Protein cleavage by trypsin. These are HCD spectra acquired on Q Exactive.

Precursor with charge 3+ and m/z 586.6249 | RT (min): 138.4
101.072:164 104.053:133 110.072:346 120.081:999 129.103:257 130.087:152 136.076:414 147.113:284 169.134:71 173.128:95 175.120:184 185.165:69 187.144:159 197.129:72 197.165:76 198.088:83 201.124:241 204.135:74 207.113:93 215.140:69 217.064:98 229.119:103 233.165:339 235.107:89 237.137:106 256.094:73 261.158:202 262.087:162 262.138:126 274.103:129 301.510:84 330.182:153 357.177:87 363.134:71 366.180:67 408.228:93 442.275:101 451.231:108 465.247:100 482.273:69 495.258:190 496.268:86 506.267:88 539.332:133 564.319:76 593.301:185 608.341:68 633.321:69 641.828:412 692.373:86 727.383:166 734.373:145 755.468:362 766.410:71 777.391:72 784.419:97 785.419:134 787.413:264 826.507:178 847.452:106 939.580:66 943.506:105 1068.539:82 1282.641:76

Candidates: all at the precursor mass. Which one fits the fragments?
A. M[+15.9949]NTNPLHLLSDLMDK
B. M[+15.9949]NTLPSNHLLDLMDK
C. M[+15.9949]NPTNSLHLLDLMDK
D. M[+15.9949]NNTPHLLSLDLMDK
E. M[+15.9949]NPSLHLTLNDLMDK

Best fit: B
The b and y ions that match come to 5 for A, 10 for B, 6 for C, 5 for D and 4 for E.

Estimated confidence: 99%
Ions assigned:
imm. M: 104.053
imm. H: 110.072
y1-H2O+: 129.103
y1-NH3+: 130.087
y1+: 147.113
b2-CH4SO+: 198.088
b2+: 262.087
y2+: 262.138
b3+: 363.134
y4+: 506.267
y10++: 593.301
y11-NH3++: 633.321
y11++: 641.828
y6+: 734.373
y7+: 847.452
y11+: 1282.641
Probable second peptide in the scan: HVEVQVFGDQHGNAVYLFER, 4+, precursor 586.79. Ions: y1+ 175.120, b2+ 237.137, b3+ 366.180, y3+ 451.231, b4+ 465.247, b6+ 692.373, y5+ 727.383